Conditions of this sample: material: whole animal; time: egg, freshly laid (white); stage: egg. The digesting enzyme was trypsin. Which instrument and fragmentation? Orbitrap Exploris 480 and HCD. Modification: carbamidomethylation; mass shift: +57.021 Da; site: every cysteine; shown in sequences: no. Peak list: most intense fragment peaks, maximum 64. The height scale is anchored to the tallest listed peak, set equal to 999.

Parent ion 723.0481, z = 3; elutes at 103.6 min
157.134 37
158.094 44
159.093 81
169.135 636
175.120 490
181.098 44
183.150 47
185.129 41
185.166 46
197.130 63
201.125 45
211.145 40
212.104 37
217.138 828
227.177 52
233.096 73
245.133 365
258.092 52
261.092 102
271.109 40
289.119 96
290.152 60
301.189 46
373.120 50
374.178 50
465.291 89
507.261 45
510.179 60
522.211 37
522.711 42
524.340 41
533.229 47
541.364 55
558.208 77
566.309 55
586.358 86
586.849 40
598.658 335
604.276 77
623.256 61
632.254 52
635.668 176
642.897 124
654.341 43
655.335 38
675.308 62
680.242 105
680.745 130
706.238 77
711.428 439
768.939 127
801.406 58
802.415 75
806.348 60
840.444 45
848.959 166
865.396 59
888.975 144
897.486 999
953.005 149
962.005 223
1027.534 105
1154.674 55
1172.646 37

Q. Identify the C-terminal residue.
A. Residue: arginine (R).

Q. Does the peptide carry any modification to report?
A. None to report.

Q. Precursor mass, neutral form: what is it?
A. That works out to 2166.122 Da: (m/z − 1.00728) × 3.

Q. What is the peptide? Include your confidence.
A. LMEPCDHILEIQFPLRR [near certain]

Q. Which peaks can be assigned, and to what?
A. 158.094 [y1-NH3] | 175.120 [y1] | 183.150 [int(PL-CO)] | 211.145 [int(PL)] | 217.138 [a2] | 227.177 [int(IL)] | 233.096 [int(ME-CO)] | 245.133 [b2] | 258.092 [int(PC)] | 261.092 [int(ME)] | 373.120 [int(PCD)] | 374.178 [b3] | 465.291 [y7++] | 510.179 [int(PCDH)] | 524.340 [y4-NH3] | 541.364 [y4] | 586.358 [y9++] | 598.658 [y14+++] | 642.897 [y10++] | 711.428 [y11++] | 768.939 [y12++] | 840.444 [y13-NH3++] | 848.959 [y13++] | 888.975 [y14-NH3++] | 897.486 [y14++] | 953.005 [y15-H2O++] | 962.005 [y15++] | 1027.534 [y16++] | 1154.674 [y9-NH3]